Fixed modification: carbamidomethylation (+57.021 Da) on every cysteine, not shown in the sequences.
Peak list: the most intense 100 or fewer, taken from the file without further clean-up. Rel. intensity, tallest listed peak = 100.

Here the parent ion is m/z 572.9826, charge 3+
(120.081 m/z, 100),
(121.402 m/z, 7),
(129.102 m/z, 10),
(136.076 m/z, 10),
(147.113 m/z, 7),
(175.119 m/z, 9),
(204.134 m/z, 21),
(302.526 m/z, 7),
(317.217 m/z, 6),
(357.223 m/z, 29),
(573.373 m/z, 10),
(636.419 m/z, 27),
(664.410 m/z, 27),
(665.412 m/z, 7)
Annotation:
147.113 → y1 +K
204.134 → y2 +G
317.217 → y3 +L
357.223 → b3 +RIS
664.410 → b6 +PPL
129.102 → y1-H2O
636.419 → a6
120.081 → immonium F
665.412 → b6 M+1
Suggested sequence: RISPPLFESMELLGK
Probability correct: 0.90
Competing matches: none
Monoisotopic mass: 1715.9280 Da | Explained intensity: 85% | Neutral mass: 1715.926 Da | Residues whose order the peaks leave open: R1-S3, P4-L6, F7-L12

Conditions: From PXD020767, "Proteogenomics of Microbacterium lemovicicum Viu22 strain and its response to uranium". Sample species: Microbacterium sp. LEw-1055. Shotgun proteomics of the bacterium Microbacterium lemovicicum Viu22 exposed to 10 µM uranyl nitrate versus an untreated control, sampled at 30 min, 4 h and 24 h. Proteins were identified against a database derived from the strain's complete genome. Experimental condition: strain: Viu22. Proteolysis was carried out with trypsin. Spectra from Q Exactive HF.